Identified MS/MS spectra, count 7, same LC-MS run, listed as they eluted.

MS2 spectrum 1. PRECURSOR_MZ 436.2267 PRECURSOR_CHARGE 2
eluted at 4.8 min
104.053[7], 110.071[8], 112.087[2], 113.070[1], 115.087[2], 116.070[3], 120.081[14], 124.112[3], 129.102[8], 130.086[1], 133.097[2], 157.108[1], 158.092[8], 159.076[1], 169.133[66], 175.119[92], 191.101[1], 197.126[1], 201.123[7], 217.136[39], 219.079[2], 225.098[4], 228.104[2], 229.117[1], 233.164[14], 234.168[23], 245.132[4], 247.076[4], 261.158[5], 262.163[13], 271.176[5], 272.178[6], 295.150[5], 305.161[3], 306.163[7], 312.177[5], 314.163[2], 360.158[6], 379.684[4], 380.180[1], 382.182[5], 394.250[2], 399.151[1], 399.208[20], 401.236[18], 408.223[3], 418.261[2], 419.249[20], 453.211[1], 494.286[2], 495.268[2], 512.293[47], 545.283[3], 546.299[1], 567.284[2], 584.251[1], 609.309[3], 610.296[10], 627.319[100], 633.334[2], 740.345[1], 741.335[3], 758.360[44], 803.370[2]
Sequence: LMDLSHR, 99%
Molecular formula: C36H62N12O11S
Observed mass: 870.439 Da
Order taken from the database: none
Assignments:
104.053[7] immonium M, 110.071[8] immonium H, 112.087[2] immonium R-NH3, 113.070[1] unassigned, 115.087[2] unassigned, 116.070[3] unassigned, 120.081[14] unassigned, 124.112[3] unassigned, 129.102[8] unassigned, 130.086[1] unassigned, 133.097[2] unassigned, 157.108[1] y1-H2O, 158.092[8] y1-NH3, 159.076[1] unassigned, 169.133[66] unassigned, 175.119[92] y1, 191.101[1] unassigned, 197.126[1] unassigned, 201.123[7] LS internal, 217.136[39] a2, 219.079[2] MD-CO internal, 225.098[4] SH internal, 228.104[2] unassigned, 229.117[1] DL internal, 233.164[14] unassigned, 234.168[23] unassigned, 245.132[4] b2, 247.076[4] MD internal, 261.158[5] unassigned, 262.163[13] unassigned, 271.176[5] unassigned, 272.178[6] unassigned, 295.150[5] y2-NH3, 305.161[3] y5-H2O 2+, 306.163[7] unassigned, 312.177[5] y2, 314.163[2] y5 2+, 360.158[6] b3, 379.684[4] y6 2+, 380.180[1] unassigned, 382.182[5] y3-NH3, 394.250[2] unassigned, 399.151[1] unassigned, 399.208[20] y3, 401.236[18] unassigned, 408.223[3] unassigned, 418.261[2] unassigned, 419.249[20] unassigned, 453.211[1] DLSH internal, 494.286[2] y4-H2O, 495.268[2] y4-NH3, 512.293[47] y4, 545.283[3] unassigned, 546.299[1] unassigned, 567.284[2] unassigned, 584.251[1] unassigned, 609.309[3] y5-H2O, 610.296[10] y5-NH3, 627.319[100] y5, 633.334[2] unassigned, 740.345[1] y6-H2O, 741.335[3] y6-NH3, 758.360[44] y6, 803.370[2] unassigned

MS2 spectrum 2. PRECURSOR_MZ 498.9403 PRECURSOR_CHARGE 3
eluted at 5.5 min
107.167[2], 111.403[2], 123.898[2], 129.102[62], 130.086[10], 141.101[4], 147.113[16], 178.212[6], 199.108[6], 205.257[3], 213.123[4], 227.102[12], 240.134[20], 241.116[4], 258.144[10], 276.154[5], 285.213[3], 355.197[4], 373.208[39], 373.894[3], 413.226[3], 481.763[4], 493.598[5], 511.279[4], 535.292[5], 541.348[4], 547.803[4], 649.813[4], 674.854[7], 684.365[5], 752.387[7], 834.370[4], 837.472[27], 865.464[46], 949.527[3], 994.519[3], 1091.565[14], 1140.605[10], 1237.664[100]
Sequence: KEPAWRPSGIPEK, 99%
Molecular formula: C68H107N19O19
Observed mass: 1493.799 Da
Order taken from the database: K1-E2, W5-P7, S8-I10
Assignments:
107.167[2] unassigned, 111.403[2] unassigned, 123.898[2] unassigned, 129.102[62] y1-H2O, 130.086[10] y1-NH3, 141.101[4] unassigned, 147.113[16] y1, 178.212[6] unassigned, 199.108[6] EP-CO internal, 205.257[3] unassigned, 213.123[4] unassigned, 227.102[12] EP internal, 240.134[20] b2-H2O, 241.116[4] b2-NH3, 258.144[10] b2, 276.154[5] y2, 285.213[3] unassigned, 355.197[4] b3, 373.208[39] y3, 373.894[3] unassigned, 413.226[3] y11 3+, 481.763[4] unassigned, 493.598[5] unassigned, 511.279[4] PAWR internal, 535.292[5] y9 2+, 541.348[4] unassigned, 547.803[4] unassigned, 649.813[4] unassigned, 674.854[7] b12 2+, 684.365[5] unassigned, 752.387[7] unassigned, 834.370[4] unassigned, 837.472[27] a7, 865.464[46] b7, 949.527[3] unassigned, 994.519[3] unassigned, 1091.565[14] unassigned, 1140.605[10] y10, 1237.664[100] y11

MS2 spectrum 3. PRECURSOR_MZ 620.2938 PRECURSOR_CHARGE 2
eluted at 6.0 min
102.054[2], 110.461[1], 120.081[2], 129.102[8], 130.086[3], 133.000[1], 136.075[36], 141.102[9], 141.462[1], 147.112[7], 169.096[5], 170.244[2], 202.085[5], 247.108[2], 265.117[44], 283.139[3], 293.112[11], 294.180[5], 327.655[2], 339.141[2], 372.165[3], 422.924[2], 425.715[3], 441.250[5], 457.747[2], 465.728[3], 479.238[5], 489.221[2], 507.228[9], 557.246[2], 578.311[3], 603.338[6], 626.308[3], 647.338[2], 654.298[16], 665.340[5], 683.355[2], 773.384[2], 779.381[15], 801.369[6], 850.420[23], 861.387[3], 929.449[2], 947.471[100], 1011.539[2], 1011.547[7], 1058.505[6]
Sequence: YEPANSHFFK, 99%
Molecular formula: C59H78N14O16
Observed mass: 1238.573 Da
Order taken from the database: Y1-E2
Assignments:
102.054[2] immonium E, 110.461[1] unassigned, 120.081[2] immonium F, 129.102[8] y1-H2O, 130.086[3] y1-NH3, 133.000[1] unassigned, 136.075[36] immonium Y, 141.102[9] PA-CO internal, 141.462[1] unassigned, 147.112[7] y1, 169.096[5] PA internal, 170.244[2] unassigned, 202.085[5] unassigned, 247.108[2] unassigned, 265.117[44] a2, 283.139[3] PAN internal, 293.112[11] b2, 294.180[5] y2, 327.655[2] unassigned, 339.141[2] NSH internal, 372.165[3] SHF internal, 422.924[2] unassigned, 425.715[3] y7 2+, 441.250[5] y3, 457.747[2] unassigned, 465.728[3] y8-NH3 2+, 479.238[5] unassigned, 489.221[2] unassigned, 507.228[9] PANSH internal, 557.246[2] b5-H2O, 578.311[3] y4, 603.338[6] unassigned, 626.308[3] unassigned, 647.338[2] y5-H2O, 654.298[16] PANSHF internal, 665.340[5] y5, 683.355[2] unassigned, 773.384[2] unassigned, 779.381[15] y6, 801.369[6] unassigned, 850.420[23] y7, 861.387[3] unassigned, 929.449[2] y8-H2O, 947.471[100] y8, 1011.539[2] unassigned, 1011.547[7] unassigned, 1058.505[6] y9-H2O

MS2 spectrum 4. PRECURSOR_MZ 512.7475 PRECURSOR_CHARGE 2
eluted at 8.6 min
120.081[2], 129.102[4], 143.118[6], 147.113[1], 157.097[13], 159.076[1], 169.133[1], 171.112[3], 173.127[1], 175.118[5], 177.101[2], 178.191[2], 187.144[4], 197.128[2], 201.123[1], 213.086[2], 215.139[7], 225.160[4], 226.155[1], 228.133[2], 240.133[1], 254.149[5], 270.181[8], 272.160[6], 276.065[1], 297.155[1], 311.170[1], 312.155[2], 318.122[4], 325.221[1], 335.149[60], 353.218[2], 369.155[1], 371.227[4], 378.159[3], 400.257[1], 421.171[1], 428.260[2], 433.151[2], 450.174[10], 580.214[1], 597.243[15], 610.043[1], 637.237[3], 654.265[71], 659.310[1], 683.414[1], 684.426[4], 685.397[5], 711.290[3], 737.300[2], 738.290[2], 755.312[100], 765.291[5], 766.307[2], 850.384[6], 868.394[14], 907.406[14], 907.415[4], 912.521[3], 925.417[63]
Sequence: VGLTGFDC[+57.0215]R, 99%
Molecular formula: C43H69N13O14S
Observed mass: 1023.480 Da
Order taken from the database: none
Assignments:
120.081[2] immonium F, 129.102[4] a2, 143.118[6] GL-CO internal, 147.113[1] unassigned, 157.097[13] b2, 159.076[1] TG internal, 169.133[1] unassigned, 171.112[3] GL internal, 173.127[1] unassigned, 175.118[5] y1, 177.101[2] unassigned, 178.191[2] unassigned, 187.144[4] LT-CO internal, 197.128[2] LT-H2O internal, 201.123[1] unassigned, 213.086[2] unassigned, 215.139[7] LT internal, 225.160[4] unassigned, 226.155[1] unassigned, 228.133[2] unassigned, 240.133[1] unassigned, 254.149[5] GLT-H2O internal, 270.181[8] b3, 272.160[6] GLT internal, 276.065[1] DC[+57.0215] internal, 297.155[1] unassigned, 311.170[1] unassigned, 312.155[2] unassigned, 318.122[4] y2-NH3, 325.221[1] unassigned, 335.149[60] y2, 353.218[2] b4-H2O, 369.155[1] y6-H2O 2+, 371.227[4] b4, 378.159[3] y6 2+, 400.257[1] unassigned, 421.171[1] TGFD internal, 428.260[2] unassigned, 433.151[2] y3-NH3, 450.174[10] y3, 580.214[1] y4-NH3, 597.243[15] y4, 610.043[1] unassigned, 637.237[3] y5-NH3, 654.265[71] y5, 659.310[1] unassigned, 683.414[1] unassigned, 684.426[4] unassigned, 685.397[5] unassigned, 711.290[3] unassigned, 737.300[2] y6-H2O, 738.290[2] y6-NH3, 755.312[100] y6, 765.291[5] unassigned, 766.307[2] unassigned, 850.384[6] unassigned, 868.394[14] y7, 907.406[14] y8-H2O, 907.415[4] unassigned, 912.521[3] unassigned, 925.417[63] y8

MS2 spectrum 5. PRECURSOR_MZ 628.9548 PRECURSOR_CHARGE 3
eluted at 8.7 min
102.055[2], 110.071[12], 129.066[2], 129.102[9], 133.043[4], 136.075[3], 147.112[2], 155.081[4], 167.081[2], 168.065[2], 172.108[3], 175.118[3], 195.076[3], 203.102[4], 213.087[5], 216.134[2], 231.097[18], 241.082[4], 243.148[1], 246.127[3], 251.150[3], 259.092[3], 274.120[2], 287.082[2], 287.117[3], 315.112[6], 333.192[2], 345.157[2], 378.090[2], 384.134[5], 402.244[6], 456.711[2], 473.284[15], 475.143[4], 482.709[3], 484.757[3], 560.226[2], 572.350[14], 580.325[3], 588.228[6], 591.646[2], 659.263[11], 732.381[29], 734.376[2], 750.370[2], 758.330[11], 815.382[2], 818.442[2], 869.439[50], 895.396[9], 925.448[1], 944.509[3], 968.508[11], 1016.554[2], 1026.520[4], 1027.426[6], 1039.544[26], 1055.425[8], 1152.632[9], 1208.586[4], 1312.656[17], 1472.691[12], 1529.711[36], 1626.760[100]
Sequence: EEPGC[+57.0215]C[+57.0215]IAVHC[+57.0215]VAGLGR, 99%
Molecular formula: C76H125N25O25S3
Observed mass: 1883.843 Da
Order taken from the database: G14-G16
Assignments:
102.055[2] a1, 110.071[12] immonium H, 129.066[2] AG internal, 129.102[9] unassigned, 133.043[4] immonium C(cam), 136.075[3] unassigned, 147.112[2] unassigned, 155.081[4] PG internal, 167.081[2] unassigned, 168.065[2] unassigned, 172.108[3] unassigned, 175.118[3] y1, 195.076[3] unassigned, 203.102[4] unassigned, 213.087[5] unassigned, 216.134[2] unassigned, 231.097[18] a2, 241.082[4] b2-H2O, 243.148[1] unassigned, 246.127[3] C[+57.0215]I-CO internal, 251.150[3] unassigned, 259.092[3] b2, 274.120[2] C[+57.0215]I internal, 287.082[2] unassigned, 287.117[3] unassigned, 315.112[6] PGC[+57.0215] internal, 333.192[2] unassigned, 345.157[2] C[+57.0215]IA internal, 378.090[2] GC[+57.0215]C[+57.0215] internal, 384.134[5] unassigned, 402.244[6] y4, 456.711[2] unassigned, 473.284[15] y5, 475.143[4] PGC[+57.0215]C[+57.0215] internal, 482.709[3] unassigned, 484.757[3] y9 2+, 560.226[2] unassigned, 572.350[14] y6, 580.325[3] unassigned, 588.228[6] PGC[+57.0215]C[+57.0215]I internal, 591.646[2] unassigned, 659.263[11] PGC[+57.0215]C[+57.0215]IA internal, 732.381[29] y7, 734.376[2] unassigned, 750.370[2] unassigned, 758.330[11] unassigned, 815.382[2] unassigned, 818.442[2] unassigned, 869.439[50] y8, 895.396[9] unassigned, 925.448[1] unassigned, 944.509[3] unassigned, 968.508[11] y9, 1016.554[2] unassigned, 1026.520[4] unassigned, 1027.426[6] unassigned, 1039.544[26] y10, 1055.425[8] unassigned, 1152.632[9] y11, 1208.586[4] unassigned, 1312.656[17] y12, 1472.691[12] y13, 1529.711[36] y14, 1626.760[100] y15

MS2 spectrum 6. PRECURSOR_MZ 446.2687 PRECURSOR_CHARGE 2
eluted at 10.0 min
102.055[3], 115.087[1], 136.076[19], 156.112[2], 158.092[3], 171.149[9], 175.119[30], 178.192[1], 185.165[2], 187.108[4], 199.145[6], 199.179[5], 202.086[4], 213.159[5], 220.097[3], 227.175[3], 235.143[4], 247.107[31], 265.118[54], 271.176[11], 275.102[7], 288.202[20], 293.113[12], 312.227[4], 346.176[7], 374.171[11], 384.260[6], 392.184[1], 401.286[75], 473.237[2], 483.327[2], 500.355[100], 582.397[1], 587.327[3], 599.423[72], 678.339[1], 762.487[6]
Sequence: EYVVLIR, 99%
Molecular formula: C42H70N10O11
Observed mass: 890.523 Da
Order taken from the database: none
Assignments:
102.055[3] a1, 115.087[1] unassigned, 136.076[19] immonium Y, 156.112[2] unassigned, 158.092[3] y1-NH3, 171.149[9] VV-CO internal, 175.119[30] y1, 178.192[1] unassigned, 185.165[2] VL-CO internal, 187.108[4] unassigned, 199.145[6] VV internal, 199.179[5] LI-CO internal, 202.086[4] unassigned, 213.159[5] VL internal, 220.097[3] unassigned, 227.175[3] LI internal, 235.143[4] unassigned, 247.107[31] unassigned, 265.118[54] a2, 271.176[11] y2-NH3, 275.102[7] b2-H2O, 288.202[20] y2, 293.113[12] b2, 312.227[4] VVL internal, 346.176[7] unassigned, 374.171[11] b3-H2O, 384.260[6] y3-NH3, 392.184[1] b3, 401.286[75] y3, 473.237[2] b4-H2O, 483.327[2] y4-NH3, 500.355[100] y4, 582.397[1] y5-NH3, 587.327[3] unassigned, 599.423[72] y5, 678.339[1] unassigned, 762.487[6] y6

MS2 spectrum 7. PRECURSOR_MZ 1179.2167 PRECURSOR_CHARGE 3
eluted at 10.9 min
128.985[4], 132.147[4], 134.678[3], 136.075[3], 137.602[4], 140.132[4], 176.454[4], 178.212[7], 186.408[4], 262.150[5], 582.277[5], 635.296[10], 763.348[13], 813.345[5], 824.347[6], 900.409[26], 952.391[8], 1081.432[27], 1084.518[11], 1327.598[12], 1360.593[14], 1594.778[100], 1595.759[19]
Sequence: NPSC[+57.0215]EVHQEPVTYTAIDPGLQDALHQC[+57.0215]VNSR, 90%
Molecular formula: C148H231N45O52S2
Observed mass: 3534.628 Da
Order taken from the database: N1-H7, P10-D17, P18-L20, Q21-D22, A23-L24, C27-N29, S30-R31
Assignments:
128.985[4] unassigned, 132.147[4] unassigned, 134.678[3] unassigned, 136.075[3] immonium Y, 137.602[4] unassigned, 140.132[4] unassigned, 176.454[4] unassigned, 178.212[7] unassigned, 186.408[4] unassigned, 262.150[5] y2, 582.277[5] unassigned, 635.296[10] y5, 763.348[13] y6, 813.345[5] b14-NH3 2+, 824.347[6] b7, 900.409[26] y7, 952.391[8] b8, 1081.432[27] b9, 1084.518[11] y9, 1327.598[12] y11, 1360.593[14] b12-H2O, 1594.778[100] y14, 1595.759[19] unassigned

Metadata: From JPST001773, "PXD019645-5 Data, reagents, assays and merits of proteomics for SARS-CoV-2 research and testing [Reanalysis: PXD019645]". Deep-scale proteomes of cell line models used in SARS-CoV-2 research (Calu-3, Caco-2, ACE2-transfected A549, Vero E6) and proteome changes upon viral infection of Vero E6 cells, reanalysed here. Cell lysate digested and fractionated offline (about 48 fractions); fractions analysed by LC-MS/MS on an Orbitrap Fusion Lumos, processed with MaxQuant. Digestion was done with trypsin. Note that the instrument was Orbitrap Fusion Lumos.